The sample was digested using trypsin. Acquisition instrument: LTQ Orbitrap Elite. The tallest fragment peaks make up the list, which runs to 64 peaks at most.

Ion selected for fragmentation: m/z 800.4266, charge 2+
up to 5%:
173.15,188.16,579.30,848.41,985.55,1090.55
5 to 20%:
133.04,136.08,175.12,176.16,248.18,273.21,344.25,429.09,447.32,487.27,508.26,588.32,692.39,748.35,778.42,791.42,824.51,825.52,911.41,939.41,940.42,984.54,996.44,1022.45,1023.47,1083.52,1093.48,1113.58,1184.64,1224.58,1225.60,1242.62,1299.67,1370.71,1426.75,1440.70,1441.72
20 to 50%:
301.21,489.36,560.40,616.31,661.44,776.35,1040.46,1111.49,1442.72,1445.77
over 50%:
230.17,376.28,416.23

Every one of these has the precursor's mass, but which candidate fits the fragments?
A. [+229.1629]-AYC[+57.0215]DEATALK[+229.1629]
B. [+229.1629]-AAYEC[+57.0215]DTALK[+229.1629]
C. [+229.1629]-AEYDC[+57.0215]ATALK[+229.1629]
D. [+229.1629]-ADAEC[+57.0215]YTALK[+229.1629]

Candidate D, [+229.1629]-ADAEC[+57.0215]YTALK[+229.1629]. For the b and y ions, the match counts are 9 for A, 9 for B, 9 for C and 16 for D.

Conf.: 0.99
Peak labels: 133.04 imm(C(cam)) | 136.08 imm(Y) | 230.17 cleaved tag | 273.21 a1 | 301.21 b1 | 376.28 y1 | 416.23 b2 | 487.27 b3 | 489.36 y2 | 560.40 y3 | 588.32 a4 | 616.31 b4 | 661.44 y4 | 748.35 a5 | 776.35 b5 | 791.42 precursor-H2O(2+) | 824.51 y5 | 911.41 a6 | 939.41 b6 | 984.54 y6 | 1022.45 b7-H2O | 1040.46 b7 | 1093.48 b8-H2O | 1111.49 b8 | 1113.58 y7 | 1224.58 b9